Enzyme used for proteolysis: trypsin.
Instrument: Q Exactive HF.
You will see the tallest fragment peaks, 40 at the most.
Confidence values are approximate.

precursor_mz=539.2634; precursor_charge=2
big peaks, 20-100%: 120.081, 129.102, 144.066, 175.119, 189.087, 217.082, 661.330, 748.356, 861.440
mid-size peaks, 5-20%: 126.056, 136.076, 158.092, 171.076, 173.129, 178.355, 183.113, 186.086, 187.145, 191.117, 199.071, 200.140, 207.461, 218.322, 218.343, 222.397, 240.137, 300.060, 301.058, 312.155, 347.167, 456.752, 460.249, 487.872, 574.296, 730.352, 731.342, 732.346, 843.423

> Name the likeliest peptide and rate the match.
* DTISSNIGDR, 99%

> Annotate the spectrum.
y1 = 175.119 | y3 = 347.167 | y4 = 460.249 | y5 = 574.296 | y6 = 661.330 | y7 = 748.356 | y8 = 861.440 | b2 = 217.082 | y1-NH3 = 158.092 | y7-H2O = 730.352 | y8-H2O = 843.423 | b2-H2O = 199.071 | b3-H2O = 312.155 | a2 = 189.087

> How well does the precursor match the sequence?
Calculation gives m/z 539.2622, hence an error of +2.3 ppm.

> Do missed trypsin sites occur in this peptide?
Missed cleavages: none.

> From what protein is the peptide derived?
Probable beta-glucosidase L (bglL, Q4WGT3, Aspergillus fumigatus), residues 186 to 195 (shared; other genes: 7).